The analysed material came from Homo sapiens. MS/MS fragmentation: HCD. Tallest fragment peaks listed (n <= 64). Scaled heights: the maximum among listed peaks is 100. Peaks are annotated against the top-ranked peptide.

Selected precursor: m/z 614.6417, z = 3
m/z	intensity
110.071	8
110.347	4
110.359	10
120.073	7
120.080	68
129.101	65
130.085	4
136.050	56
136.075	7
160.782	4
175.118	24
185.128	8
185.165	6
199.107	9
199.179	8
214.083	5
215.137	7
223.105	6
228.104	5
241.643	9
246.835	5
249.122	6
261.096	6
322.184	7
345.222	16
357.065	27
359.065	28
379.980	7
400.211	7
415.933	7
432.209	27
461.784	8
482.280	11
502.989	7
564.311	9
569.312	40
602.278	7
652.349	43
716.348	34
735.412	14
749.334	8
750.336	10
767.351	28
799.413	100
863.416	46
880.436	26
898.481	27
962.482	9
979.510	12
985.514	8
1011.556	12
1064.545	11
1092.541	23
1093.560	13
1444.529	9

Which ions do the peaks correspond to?
y1 at 175.118 | y3 at 345.222 | y4 at 482.280 | y4 2+ at 241.643 | y5 at 569.312 | y6 at 716.348 | y7 at 863.416 | y8 at 962.482 | b4 at 432.209 | b7 at 767.351 | b8 at 880.436 | b9 at 979.510 | y6-CH4SO at 652.349 | y7-CH4SO at 799.413 | y8-CH4SO at 898.481 | b6-H2O at 602.278 | b7-H2O at 749.334 | imm(H) at 110.071 | imm(F) at 120.080

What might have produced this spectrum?
KTSDSTFLVFM(+15.99)SHGIR (99%)

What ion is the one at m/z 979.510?
What appears at m/z 979.510 is b9, namely the first 9 residues (KTSDSTFLV), charge 1+.